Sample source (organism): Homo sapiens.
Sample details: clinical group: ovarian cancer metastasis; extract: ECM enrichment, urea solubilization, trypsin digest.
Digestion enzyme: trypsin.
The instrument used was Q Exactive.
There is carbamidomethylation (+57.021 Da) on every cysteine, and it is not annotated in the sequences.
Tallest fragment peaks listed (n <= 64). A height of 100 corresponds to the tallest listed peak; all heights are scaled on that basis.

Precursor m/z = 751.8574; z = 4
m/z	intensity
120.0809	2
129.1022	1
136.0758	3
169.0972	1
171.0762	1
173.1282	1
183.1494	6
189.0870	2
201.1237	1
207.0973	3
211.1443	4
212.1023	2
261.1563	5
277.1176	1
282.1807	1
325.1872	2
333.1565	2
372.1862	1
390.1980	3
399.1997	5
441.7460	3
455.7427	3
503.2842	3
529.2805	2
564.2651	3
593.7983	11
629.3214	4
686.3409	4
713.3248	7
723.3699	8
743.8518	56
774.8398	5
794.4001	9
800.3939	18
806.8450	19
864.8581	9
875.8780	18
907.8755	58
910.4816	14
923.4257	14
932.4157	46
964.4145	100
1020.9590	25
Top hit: YGVKPHDIFEANDLFENTNHTQVQST (90%)
Chemical formula: C132H194N36O45
Calculated monoisotopic mass: 3003.3999 Da
Matched intensity: 27%
Bonds covered: 9 of 25
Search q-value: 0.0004
From protein: Calponin-1 (CNN1, P51911)
Protein positions: 98-123
Taxon: Homo sapiens
Order not fixed by the main ion series: Y1-D7, L14-N19, H20-Q24, S25-T26
Fragment annotation:
ion	m/z
Imm-F	120.0809
Imm-Y	136.0758
y(2)-H2O	189.0870
y(2)	207.0973
b(7)-H2O^2+	390.1980
b(7)^2+	399.1997
b(8)^2+	455.7427
b(9)^2+	529.2805
b(10)^2+	593.7983
b(11)^2+	629.3214
b(12)^2+	686.3409
b(13)^2+	743.8518
y(7)	800.3939
b(8)	910.4816